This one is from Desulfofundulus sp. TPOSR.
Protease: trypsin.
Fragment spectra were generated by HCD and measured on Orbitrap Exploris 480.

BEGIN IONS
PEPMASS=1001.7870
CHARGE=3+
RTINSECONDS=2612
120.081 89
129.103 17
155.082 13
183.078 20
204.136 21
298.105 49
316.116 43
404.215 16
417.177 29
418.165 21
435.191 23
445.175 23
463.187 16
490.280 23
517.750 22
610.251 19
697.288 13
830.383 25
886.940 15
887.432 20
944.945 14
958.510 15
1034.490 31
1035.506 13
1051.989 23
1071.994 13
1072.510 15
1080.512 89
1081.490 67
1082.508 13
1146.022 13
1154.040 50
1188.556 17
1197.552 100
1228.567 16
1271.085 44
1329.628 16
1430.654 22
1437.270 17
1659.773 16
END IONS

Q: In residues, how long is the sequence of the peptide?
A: 27 residues.

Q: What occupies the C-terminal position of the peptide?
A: Lysine, K.

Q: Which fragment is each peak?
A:
204.136  y2 +GK
404.215  y4 +AE
1081.490  y10
1228.567  y11 +F
1329.628  y12 +T
1430.654  y13 +T
1659.773  y15 +TQ
830.383  y15^2
886.940  y16^2 +L
1051.989  y19^2 +TND
1080.512  y20^2 +G
1154.040  y21^2 +F
1197.552  y22^2 +S
1271.085  y23^2 +F
316.116  b3 +EAD
463.187  b4 +F
610.251  b5 +F
697.288  b6 +S
129.103  y1-18
1071.994  y20-17^2
1188.556  y22-18^2
183.078  b2-18
298.105  b3-18
445.175  b4-18
435.191  a4
120.081  imm F

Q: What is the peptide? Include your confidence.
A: EADFFSFGTNDLTQTTFGFSRDDAEGK - 99%